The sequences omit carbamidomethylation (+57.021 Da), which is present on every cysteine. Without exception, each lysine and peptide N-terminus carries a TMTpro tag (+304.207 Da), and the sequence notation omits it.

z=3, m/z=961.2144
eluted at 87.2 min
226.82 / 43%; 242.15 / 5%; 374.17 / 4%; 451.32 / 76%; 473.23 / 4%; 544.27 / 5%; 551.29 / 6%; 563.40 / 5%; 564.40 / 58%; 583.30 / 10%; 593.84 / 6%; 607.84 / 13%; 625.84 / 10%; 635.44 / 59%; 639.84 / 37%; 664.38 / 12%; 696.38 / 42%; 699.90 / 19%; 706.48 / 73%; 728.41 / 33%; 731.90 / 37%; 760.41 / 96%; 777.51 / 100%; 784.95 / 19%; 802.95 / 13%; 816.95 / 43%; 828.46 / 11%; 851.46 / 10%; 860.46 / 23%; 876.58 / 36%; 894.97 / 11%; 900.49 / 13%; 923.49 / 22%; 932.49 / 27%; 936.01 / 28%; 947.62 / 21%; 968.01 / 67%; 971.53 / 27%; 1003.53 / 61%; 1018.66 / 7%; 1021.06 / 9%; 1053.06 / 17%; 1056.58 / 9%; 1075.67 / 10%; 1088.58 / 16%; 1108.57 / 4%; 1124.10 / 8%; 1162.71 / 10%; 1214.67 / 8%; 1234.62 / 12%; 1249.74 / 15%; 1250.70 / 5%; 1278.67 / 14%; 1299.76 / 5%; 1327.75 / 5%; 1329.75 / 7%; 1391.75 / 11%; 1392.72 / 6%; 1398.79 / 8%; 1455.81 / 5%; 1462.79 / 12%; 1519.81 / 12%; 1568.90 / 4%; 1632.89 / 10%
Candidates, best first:
1. RLM(+15.99)EEEGILAGISSGAAVAAALK, probability 0.99
Formula: C113[13C]14H219N29[15N]4O39S | Precursor error: -0.9 ppm | Explained intensity: 77% | Bond coverage: 17 of 22 | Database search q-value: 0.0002 | Precursor neutral mass: 2880.621 Da | Order not fixed by the main ion series: R1-E6
Marked peaks: internal LAG at 242.15, y1 at 451.32, y2 at 564.40, b7²⁺ at 583.30, y3 at 635.44, b8²⁺ at 639.84, b9²⁺ at 696.38, y4 at 706.48, b10²⁺ at 731.90, b11²⁺ at 760.41, y5 at 777.51, b12²⁺ at 816.95, b13-H2O²⁺ at 851.46, b13²⁺ at 860.46, y6 at 876.58, b14-H2O²⁺ at 894.97, b15-H2O²⁺ at 923.49, b15²⁺ at 932.49, y7 at 947.62, b16²⁺ at 968.01, b17²⁺ at 1003.53, y8 at 1018.66, b18²⁺ at 1053.06, y9 at 1075.67, b19²⁺ at 1088.58, b6 at 1108.57, b20²⁺ at 1124.10, y10 at 1162.71, b8-CH4SO at 1214.67, y11 at 1249.74, b8 at 1278.67, b9-CH4SO at 1327.75, b9 at 1391.75, b10-CH4SO at 1398.79, b11-CH4SO at 1455.81, b10 at 1462.79, b11 at 1519.81, b12-CH4SO at 1568.90, b12 at 1632.89

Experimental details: Digested with trypsin. These spectra were measured on Orbitrap Fusion Lumos.